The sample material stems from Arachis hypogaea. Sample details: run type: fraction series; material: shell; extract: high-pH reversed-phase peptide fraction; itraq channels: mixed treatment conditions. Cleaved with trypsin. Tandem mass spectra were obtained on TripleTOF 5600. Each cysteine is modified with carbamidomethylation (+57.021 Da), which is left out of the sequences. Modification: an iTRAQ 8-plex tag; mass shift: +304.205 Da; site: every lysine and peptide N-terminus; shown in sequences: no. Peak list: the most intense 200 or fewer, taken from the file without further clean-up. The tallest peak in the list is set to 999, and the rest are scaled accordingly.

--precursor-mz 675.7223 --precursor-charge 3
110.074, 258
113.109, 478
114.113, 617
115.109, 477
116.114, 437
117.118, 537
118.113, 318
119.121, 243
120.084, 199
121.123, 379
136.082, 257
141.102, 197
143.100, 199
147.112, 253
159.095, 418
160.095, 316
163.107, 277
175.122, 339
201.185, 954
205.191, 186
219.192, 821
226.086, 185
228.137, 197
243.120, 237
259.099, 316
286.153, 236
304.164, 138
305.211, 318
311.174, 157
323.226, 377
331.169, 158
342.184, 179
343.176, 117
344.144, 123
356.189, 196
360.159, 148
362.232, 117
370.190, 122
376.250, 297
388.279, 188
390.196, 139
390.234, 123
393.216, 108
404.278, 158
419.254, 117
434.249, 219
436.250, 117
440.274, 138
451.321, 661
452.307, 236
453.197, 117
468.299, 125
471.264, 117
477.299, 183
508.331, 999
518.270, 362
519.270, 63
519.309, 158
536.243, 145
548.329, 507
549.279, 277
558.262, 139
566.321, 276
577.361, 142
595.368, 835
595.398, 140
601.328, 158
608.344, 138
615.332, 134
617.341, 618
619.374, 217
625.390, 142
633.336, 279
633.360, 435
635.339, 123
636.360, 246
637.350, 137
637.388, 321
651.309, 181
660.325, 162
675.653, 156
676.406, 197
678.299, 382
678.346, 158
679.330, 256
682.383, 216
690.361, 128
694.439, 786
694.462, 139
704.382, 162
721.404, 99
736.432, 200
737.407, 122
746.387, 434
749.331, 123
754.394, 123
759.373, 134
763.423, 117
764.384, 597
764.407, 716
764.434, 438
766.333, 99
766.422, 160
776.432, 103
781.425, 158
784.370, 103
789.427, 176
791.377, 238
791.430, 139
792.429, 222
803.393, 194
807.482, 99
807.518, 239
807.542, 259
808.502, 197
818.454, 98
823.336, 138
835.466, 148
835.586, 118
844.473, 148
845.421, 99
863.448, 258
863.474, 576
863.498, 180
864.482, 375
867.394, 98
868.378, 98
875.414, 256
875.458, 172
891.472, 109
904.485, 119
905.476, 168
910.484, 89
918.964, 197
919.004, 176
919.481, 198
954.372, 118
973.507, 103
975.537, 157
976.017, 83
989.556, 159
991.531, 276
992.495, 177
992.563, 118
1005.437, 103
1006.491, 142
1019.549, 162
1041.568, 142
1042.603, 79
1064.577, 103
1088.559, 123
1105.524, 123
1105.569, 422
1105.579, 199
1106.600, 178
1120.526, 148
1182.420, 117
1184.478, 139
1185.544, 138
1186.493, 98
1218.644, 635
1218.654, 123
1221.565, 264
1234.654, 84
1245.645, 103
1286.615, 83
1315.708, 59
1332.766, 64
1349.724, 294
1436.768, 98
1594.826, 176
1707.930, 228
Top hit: ATASEVQNLLVSGK
Estimated probability: 99%
Not ruled out: none in contention
Molecular formula: C74[13C]14H153N23[15N]2O28
Monoisotopic mass: 2024.1727 Da
Share of listed intensity explained: 30%
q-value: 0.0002
Protein match: Protein transport protein sec16 (Ahy_A01g002871, A0A445ES44)
Residues: 714-727
Taxon: Arachis hypogaea
Order not shown by the fragments: S4-E5
Assignments: 508.331 (y2), 595.368 (y3), 694.439 (y4), 764.407 (b5), 451.321 (y1), 1218.644 (b9), 114.113 (reporter ion), 863.474 (b6), 117.118 (reporter ion), 548.329 (b3), 113.109 (reporter ion), 115.109 (reporter ion), 116.114 (reporter ion), 746.387 (b5-18), 864.482 (b6 M+1), 118.113 (reporter ion), 305.211 (intact tag), 376.250 (b1), 991.531 (b7), 119.121 (reporter ion), 807.518 (y5), 1105.579 (b8), 356.189 (internal QNL), 477.299 (b2), 766.422 (y12-17(2+)), 577.361 (y3-18), 1088.559 (b8-17), 973.507 (b7-18)